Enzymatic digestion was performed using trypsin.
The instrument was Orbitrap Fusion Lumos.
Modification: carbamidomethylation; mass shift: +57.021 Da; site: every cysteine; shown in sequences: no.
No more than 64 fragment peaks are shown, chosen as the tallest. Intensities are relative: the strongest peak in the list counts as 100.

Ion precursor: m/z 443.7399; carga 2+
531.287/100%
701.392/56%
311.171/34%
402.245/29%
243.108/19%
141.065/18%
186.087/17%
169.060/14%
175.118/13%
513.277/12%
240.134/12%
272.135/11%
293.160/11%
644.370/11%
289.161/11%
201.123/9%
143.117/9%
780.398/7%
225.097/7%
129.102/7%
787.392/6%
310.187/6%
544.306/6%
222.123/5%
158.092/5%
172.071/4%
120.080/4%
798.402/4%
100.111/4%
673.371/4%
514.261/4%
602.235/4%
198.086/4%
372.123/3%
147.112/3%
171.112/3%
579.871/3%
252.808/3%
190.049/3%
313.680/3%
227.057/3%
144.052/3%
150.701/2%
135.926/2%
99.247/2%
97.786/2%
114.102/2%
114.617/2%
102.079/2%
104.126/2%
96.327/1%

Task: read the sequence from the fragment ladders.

Precursor (2+) at m/z 443.7399: neutral mass 885.465 Da.

The y ions, taken from the C-terminus, build up from water plus a proton (19.018):
y1 175.118: +156.100 = R
y2 289.161: +114.043 = N
y3 402.245: +113.084 = L/I
y4 531.287: +129.042 = E
y5 644.370: +113.083 = L/I
y6 701.392: +57.022 = G
Between the last y ion and the whole peptide (MH+): 185.08 = tentatively A + N, or G + Q, order unknown

With a proton (1.007) as the starting point, the b ladder from the N-terminus reads:
b2 186.087: +185.080 = tentatively A + N, or G + Q, order unknown
b3 243.108: +57.021 = G

Partial sequence: <gap 185.080>GLELNR. L = Leu or Ile.

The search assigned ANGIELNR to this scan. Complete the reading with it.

185.080 = AN (calculated 185.080)
The whole peptide comes to 885.467 Da, against 885.465 measured.

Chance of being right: 99%
Peak assignments:
m/z 143.117: GI-28 internal
m/z 158.092: a2
m/z 169.060: b2-17
m/z 171.112: GI internal
m/z 172.071: NG internal
m/z 175.118: y1
m/z 186.087: b2
m/z 225.097: b3-18
m/z 243.108: b3
m/z 272.135: y2-17
m/z 289.161: y2
m/z 313.680: y5-18(2+)
m/z 402.245: y3
m/z 513.277: y4-18
m/z 514.261: y4-17
m/z 531.287: y4
m/z 644.370: y5
m/z 701.392: y6
m/z 798.402: y7-17